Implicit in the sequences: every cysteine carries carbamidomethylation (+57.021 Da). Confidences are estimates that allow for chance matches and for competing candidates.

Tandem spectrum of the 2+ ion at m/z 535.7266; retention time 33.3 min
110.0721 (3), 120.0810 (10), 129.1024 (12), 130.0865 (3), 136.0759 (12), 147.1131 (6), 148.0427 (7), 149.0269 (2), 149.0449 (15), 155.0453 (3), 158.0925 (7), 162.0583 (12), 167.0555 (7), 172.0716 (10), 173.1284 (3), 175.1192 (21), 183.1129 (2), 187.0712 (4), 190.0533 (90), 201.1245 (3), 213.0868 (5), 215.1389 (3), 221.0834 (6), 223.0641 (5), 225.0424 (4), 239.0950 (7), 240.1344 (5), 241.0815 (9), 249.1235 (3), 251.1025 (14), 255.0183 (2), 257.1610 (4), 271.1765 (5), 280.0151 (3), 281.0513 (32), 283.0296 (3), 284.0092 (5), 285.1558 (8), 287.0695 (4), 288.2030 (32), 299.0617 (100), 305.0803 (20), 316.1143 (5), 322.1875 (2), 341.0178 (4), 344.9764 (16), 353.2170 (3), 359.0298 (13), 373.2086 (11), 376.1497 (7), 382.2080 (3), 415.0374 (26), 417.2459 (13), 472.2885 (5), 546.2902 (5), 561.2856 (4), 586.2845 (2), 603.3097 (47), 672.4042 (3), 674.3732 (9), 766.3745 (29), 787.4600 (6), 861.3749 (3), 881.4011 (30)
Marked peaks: 175.1192 (y(1)), 288.2030 (y(2)), 417.2459 (y(3)), 546.2902 (y(4)), 603.3097 (y(5)), 766.3745 (y(6)), 881.4011 (y(7)), 190.0533 (b(1)), 305.0803 (b(2)), 158.0925 (y(1)-NH3), 271.1765 (y(2)-NH3), 586.2845 (y(5)-NH3), 241.0815 (b(2)-CH4SO), 287.0695 (b(2)-H2O), 162.0583 (a(1)), 187.0712 (int GE), 316.1143 (int GEE), 136.0759 (imm. Y)
Candidate sequences:
1. (ac)-M(ox)DYGEELR (99%)
PTMs: acetylation on the N-terminus and oxidation on M1
Theoretical neutral mass: 1069.4386 Da
Mass error: +0.0 ppm
Intensity explained: 46%
From protein: Synaptotagmin-11 (SYT11, Q9BT88)
Position in protein: 126-133
Precursor neutral mass: 1069.439 Da
Order not shown by the fragments: none

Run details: This one is from Homo sapiens. Enzyme: trypsin. Fragmentation: HCD.